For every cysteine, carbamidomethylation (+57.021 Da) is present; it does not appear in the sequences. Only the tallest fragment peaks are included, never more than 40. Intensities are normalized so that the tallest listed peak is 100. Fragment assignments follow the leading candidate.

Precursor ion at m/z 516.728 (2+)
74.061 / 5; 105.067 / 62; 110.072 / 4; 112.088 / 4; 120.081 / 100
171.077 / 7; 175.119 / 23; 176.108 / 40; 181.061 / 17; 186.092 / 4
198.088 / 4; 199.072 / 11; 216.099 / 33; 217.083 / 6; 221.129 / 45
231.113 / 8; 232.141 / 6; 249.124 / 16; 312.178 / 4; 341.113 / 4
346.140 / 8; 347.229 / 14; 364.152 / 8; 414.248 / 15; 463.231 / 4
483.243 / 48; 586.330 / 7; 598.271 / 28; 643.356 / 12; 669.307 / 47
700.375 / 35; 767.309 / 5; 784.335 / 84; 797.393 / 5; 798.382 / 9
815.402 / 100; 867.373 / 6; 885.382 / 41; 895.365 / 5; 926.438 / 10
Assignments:
imm F	120.081
y7	784.335
y4	483.243
y6	669.307
a2	221.129
y8	885.382
y5	598.271
y1	175.119
b2	249.124
int. TD-H2O	199.072
b3-H2O	346.140
b2-H2O	231.113
b3	364.152
y8-H2O	867.373
int. TD	217.083
y7-NH3	767.309
imm T	74.061
y2	312.178
imm R-NH3	112.088
imm H	110.072
Likeliest peptide: FTDADGNHR
ID confidence: confident
Chemical formula: C42H61N15O16
Theoretical neutral mass: 1031.4421 Da
Matched intensity: 56%
Bond coverage: 7 of 8
Protein: Aminomethyltransferase (gcvT, A0ABD0C0W8)
Residues: 300-308
Measured neutral mass: 1031.441 Da
Stretches of unproven order: G6-N7

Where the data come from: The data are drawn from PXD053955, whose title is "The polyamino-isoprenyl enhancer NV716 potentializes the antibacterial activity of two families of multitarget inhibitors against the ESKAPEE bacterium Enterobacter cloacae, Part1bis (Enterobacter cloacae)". The sample material stems from Enterobacter cloacae. Recorded for this sample: strain: ATCC 23355; material: cell lysate; extract: streptavidin enrichment of click-labelled proteins. The proteins underwent trypsin digestion. The mass spectrometer was Q Exactive Plus. These are deconvoluted peaks, so an ion of higher charge, the precursor included, can appear at its 1+ m/z.